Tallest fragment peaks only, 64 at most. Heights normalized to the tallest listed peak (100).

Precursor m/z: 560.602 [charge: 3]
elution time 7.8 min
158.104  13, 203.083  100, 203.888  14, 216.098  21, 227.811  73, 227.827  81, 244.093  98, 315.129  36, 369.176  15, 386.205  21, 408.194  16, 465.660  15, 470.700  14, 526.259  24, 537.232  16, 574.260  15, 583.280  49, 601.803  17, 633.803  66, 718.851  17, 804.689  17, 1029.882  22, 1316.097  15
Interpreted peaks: y3 at 408.194; y4 at 537.232; y9(2+) at 526.259; y10(2+) at 583.280; y11(2+) at 633.803; y13(2+) at 718.851; b3 at 244.093; b4 at 315.129; y11-64(2+) at 601.803; a3 at 216.098; int(AVTN) at 386.205
Top hit: AGDAVTNSAEKVENKM(+15.99) (90%)
Modifications: oxidation on M16
Elemental formula: C67H114N20O28S
Calculated mass: 1678.7832 Da
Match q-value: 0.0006
Measured neutral mass: 1678.784 Da
Residues the ladder does not order: A1-D3, S8-V12, N14-M16

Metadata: Protease: trypsin. For these measurements the instrument was Orbitrap Exploris 240.